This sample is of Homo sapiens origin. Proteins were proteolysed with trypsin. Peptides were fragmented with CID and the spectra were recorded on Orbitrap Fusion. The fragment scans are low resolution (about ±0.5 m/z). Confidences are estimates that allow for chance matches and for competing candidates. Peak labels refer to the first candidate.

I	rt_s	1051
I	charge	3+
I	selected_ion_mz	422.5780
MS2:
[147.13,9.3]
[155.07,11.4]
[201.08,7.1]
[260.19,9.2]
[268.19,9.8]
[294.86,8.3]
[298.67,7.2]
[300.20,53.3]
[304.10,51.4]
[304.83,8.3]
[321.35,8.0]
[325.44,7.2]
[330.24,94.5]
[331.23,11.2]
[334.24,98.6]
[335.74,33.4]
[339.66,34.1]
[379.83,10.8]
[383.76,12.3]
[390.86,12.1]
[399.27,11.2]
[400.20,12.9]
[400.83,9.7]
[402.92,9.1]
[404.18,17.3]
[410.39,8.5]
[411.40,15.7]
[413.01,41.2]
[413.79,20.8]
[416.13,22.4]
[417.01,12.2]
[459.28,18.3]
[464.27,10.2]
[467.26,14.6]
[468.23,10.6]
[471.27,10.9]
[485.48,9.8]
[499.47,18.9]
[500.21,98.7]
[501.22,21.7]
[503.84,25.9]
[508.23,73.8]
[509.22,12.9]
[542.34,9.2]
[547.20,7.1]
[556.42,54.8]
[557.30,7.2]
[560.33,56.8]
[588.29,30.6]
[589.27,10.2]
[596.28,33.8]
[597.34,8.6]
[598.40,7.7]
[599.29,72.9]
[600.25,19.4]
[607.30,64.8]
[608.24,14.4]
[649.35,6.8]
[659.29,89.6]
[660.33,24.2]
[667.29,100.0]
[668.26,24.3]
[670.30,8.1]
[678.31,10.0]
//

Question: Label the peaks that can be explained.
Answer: y1 at 155.07, b4^2 at 201.08, y5^2 at 298.67, b6^2 at 300.20, b3 at 304.10, y6-18^2 at 325.44, y6^2 at 334.24, b7^2 at 335.74, y7^2 at 383.76, b5 at 500.21, b5 isotope at 501.22, b11-18^2 at 547.20, b11^2 at 556.42, y5 at 596.28, y5 isotope at 597.34, b6 at 599.29, b6 isotope at 600.25, y6-18 at 649.35, y6 at 667.29, y6 isotope at 668.26, b7 at 670.30

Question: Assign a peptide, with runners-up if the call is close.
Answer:
#1 DTSPVVASLLQK[+8.0142]	firm

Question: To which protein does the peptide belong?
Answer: Arrestin domain-containing protein 1 (ARRDC1, Q8N5I2), residues 196 to 207.

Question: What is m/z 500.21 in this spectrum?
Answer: The identity of the m/z 500.21 peak is b5: the first 5 residues (DTSPV), charge 1+.

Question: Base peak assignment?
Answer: m/z 667.29 corresponds to y6, i.e. the last 6 residues (ASLLQK), charge 1+.